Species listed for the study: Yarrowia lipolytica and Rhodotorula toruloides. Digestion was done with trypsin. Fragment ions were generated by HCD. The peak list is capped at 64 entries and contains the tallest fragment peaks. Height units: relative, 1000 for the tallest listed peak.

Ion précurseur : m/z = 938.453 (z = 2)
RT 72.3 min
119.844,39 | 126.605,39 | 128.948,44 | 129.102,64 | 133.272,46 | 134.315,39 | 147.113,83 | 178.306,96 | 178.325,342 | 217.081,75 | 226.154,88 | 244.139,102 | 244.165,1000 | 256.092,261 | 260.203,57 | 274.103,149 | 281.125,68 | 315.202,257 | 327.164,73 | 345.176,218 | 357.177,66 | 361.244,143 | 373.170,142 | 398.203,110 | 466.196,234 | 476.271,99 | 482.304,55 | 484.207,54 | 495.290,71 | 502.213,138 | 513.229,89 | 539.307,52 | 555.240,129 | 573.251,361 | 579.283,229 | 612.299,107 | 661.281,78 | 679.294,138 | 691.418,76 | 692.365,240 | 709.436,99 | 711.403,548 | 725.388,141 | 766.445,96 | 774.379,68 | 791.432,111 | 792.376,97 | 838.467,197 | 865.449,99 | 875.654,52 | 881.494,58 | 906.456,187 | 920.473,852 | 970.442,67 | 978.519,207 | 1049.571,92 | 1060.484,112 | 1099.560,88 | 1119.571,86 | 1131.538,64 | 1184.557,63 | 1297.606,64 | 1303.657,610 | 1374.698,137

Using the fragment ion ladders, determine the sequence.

Precursor m/z = 938.453, charge = 2+, neutral mass = 1874.891 Da.

Beginning at water plus a proton (19.018), read the y ions from the C-terminus:
y1 147.113: +128.095 = K
y2 244.165: +97.052 = P
y3 315.202: +71.037 = A
y4 466.196: +150.994 = C(+47.98)
y5 579.283: +113.087 = L/I
y6 692.365: +113.082 = L/I
y7 791.432: +99.067 = V
y8 906.456: +115.024 = D
y10 1119.571: +213.115 = possibly G + R, or N + V
y12 1303.657: +184.086 = possibly P + S
y13 1374.698: +71.041 = A
From the last y ion to the intact peptide (MH+): 501.20 = an unread stretch

For the b series, read from the N-terminus and start from a proton (1.007):
b2 217.081: +216.074 = possibly D + T, or E + S
b3 274.103: +57.022 = G
b4 373.170: +99.067 = V
b5 502.213: +129.043 = E
b6 573.251: +71.038 = A
b(n) 970.442: +397.191 = an unread stretch

Result: [216.074 Da]GVEA[184.086 Da][213.115 Da]DVLLC(triox)APK, incomplete where a mass is shown. L stands for leucine or isoleucine, which have the same mass.

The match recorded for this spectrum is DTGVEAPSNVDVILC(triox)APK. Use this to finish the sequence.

DT weighs 216.075, for the gap of 216.074.
PS weighs 184.085, for the gap of 184.086.
NV weighs 213.111, for the gap of 213.115.
The peptide's calculated mass is 1874.893 Da.

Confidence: 0.90
Fragment annotation: 129.102 = y1-H2O, 147.113 = y1, 217.081 = b2, 226.154 = y2-H2O, 244.165 = y2, 256.092 = b3-H2O, 274.103 = b3, 315.202 = y3, 345.176 = a4, 357.177 = int. GVEA, 373.170 = b4, 398.203 = int. PSNV, 466.196 = y4, 484.207 = b5-H2O, 502.213 = b5, 513.229 = int. PSNVD, 555.240 = b6-H2O, 573.251 = b6, 579.283 = y5, 612.299 = int. PSNVDV, 692.365 = y6, 791.432 = y7, 906.456 = y8, 970.442 = b10, 1119.571 = y10, 1184.557 = b12, 1303.657 = y12, 1374.698 = y13